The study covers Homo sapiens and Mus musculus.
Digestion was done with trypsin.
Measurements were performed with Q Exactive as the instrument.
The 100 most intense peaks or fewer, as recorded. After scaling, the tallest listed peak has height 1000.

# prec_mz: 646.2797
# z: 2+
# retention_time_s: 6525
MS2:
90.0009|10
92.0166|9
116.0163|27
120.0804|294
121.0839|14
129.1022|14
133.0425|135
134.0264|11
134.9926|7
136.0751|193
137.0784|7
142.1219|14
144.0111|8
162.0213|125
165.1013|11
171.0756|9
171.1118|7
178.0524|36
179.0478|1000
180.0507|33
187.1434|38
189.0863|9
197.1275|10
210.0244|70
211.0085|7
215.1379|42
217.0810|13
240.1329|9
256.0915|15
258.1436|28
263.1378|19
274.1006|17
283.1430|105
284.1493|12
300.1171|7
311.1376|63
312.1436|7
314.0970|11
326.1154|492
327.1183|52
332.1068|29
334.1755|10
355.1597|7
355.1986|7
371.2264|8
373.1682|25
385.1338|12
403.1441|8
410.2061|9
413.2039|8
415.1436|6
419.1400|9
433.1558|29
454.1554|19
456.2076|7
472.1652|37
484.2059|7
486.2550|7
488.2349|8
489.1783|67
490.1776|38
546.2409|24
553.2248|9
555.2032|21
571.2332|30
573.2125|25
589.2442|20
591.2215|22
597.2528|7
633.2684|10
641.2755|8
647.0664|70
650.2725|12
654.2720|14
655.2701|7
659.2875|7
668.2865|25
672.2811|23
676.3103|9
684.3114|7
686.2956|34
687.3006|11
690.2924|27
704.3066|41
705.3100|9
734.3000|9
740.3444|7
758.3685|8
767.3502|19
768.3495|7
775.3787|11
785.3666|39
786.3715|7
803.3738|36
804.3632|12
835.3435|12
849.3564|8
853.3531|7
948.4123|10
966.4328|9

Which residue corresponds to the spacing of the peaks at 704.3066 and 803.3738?
The observed gap, 99.0672, agrees with the residue mass of valine (V), 99.0684.

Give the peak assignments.
| m/z | ion |
|---|---|
| 179.05 | y1+ |
| 326.12 | y2+ |
| 489.18 | y3+ |
| 659.29 | y5+ |
| 215.14 | b2+ |
| 546.24 | b5+ |
| 633.27 | b6+ |
| 704.31 | b7+ |
| 803.37 | b8+ |
| 966.43 | b9+ |
| 197.13 | b2-H2O+ |
| 413.20 | b4-H2O+ |
| 686.30 | b7-H2O+ |
| 785.37 | b8-H2O+ |
| 187.14 | a2+ |
| 676.31 | a7+ |
| 775.38 | a8+ |
| 171.08 | TS-H2O internal |
| 171.11 | AV internal |
| 189.09 | TS internal |
| 217.08 | SE internal |
| 240.13 | SAV-H2O internal |
| 256.09 | DSA-H2O internal |
| 258.14 | SAV internal |
| 263.14 | VY internal |
| 274.10 | DSA internal |
| 283.14 | YF-CO internal |
| 311.14 | YF internal |
| 314.10 | SED-H2O internal |
| 332.11 | SED internal |
| 334.18 | AVY internal |
| 373.17 | DSAV internal |
| 403.14 | EDSA internal |
| 410.21 | VYF internal |
| 419.14 | SEDS internal |
| 433.16 | TSED internal |
| 120.08 | Imm-F |
| 133.04 | Imm-C(cam) |
| 136.08 | Imm-Y |
| 121.08 | Imm-F 13C |
| 137.08 | Imm-Y 13C |
| 180.05 | y1+ 13C |
| 284.15 | YF-CO internal 13C |
| 312.14 | YF internal 13C |
| 327.12 | y2+ 13C |
| 490.18 | y3+ 13C |
| 687.30 | b7-H2O+ 13C |
| 705.31 | b7+ 13C |
| 786.37 | b8-H2O+ 13C |

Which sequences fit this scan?
LTSEDSAVYFC[Carbamidomethyl]
Certainty: 99%

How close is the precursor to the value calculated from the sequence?
By calculation the m/z is 646.2792, which means an error of +0.8 ppm.

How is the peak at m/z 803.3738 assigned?
Peak m/z 803.3738 -> b8+: the first 8 residues (LTSEDSAV), charge 1+.